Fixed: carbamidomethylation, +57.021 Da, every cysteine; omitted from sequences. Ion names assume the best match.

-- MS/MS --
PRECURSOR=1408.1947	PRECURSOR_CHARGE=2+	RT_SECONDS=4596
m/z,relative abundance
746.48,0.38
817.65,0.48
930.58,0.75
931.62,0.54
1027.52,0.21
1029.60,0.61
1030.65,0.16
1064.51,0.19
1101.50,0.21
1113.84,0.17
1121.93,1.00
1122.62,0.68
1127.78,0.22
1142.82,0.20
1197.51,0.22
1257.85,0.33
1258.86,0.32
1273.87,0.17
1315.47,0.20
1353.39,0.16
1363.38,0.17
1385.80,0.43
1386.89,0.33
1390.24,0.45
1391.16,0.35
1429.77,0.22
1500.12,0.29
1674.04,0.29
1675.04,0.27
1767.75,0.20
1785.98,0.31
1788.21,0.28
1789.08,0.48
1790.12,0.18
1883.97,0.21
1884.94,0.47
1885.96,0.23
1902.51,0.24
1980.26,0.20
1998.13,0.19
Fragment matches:
  817.65 b7
  931.62 y7 or b8
  1030.65 y8
  1785.98 b16
  1884.94 y16
  1885.96 y16 isotope
  1980.26 b18-H2O
  1998.13 b18
Assignment: ELHPVLKNPDDPDTVDVIMHM[Oxidation]LDR
Confidence: 0.55
Other contenders: ELHPVLKNPDDPDTVDVIM[Oxidation]HMLDR, probability 0.30
Localization is not certain.
Species: Homo sapiens

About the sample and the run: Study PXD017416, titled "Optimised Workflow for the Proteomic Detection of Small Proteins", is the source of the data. Source organism: Bacillus subtilis subsp. subtilis str. 168. Sample conditions: strain: 168 trp+; material: cells (intracellular proteins); extract: Lys-C digest; method: LTQ Orbitrap Elite, CID. Which fragmentation method? CID. Fragment masses are of low resolution, good to about 0.5 m/z.